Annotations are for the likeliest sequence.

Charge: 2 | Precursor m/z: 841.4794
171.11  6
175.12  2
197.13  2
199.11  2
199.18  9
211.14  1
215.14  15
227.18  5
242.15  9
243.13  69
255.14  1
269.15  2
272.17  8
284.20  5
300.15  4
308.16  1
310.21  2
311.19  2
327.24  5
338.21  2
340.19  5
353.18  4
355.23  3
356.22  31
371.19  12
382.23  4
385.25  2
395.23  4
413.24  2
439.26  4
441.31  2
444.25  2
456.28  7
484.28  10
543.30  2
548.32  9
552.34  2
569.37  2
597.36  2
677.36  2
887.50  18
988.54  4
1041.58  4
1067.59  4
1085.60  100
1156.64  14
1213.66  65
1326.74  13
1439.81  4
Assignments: 175.12 is y1; 272.17 is y2; 385.25 is y3; 548.32 is y4; 677.36 is y5; 887.50 is y7; 444.25 is y7^2; 988.54 is y8; 1085.60 is y9; 543.30 is y9^2; 1156.64 is y10; 1213.66 is y11; 1326.74 is y12; 1439.81 is y13; 243.13 is b2; 356.22 is b3; 597.36 is b6; 255.14 is y2-NH3; 1067.59 is y9-H2O; 338.21 is b3-H2O; 215.14 is a2; 569.37 is a6; 171.11 is int. IG; 199.11 is int. PT; 199.18 is int. LI-CO; 211.14 is int. PL; 227.18 is int. LI; 242.15 is int. IGA; 284.20 is int. LIG; 340.19 is int. PLE; 355.23 is int. LIGA; 413.24 is int. ELIG
Leading candidate: LELIGAPTPLEYLPR - confident
Modifications: none; Chemical formula: C79H128N18O22; Theoretical neutral mass: 1680.9451 Da; Error: -0.5 ppm; Share of listed intensity explained: 86%; Bonds covered: 12 of 14; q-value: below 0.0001

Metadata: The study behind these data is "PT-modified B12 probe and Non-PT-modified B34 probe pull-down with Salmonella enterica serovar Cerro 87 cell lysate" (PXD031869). Sample: Salmonella enterica subsp. enterica serovar Cerro. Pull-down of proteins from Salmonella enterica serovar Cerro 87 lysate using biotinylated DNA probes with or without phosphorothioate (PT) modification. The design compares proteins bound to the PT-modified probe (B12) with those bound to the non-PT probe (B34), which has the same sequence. The peptides come from proteins digested with trypsin. Instrument used: Q Exactive.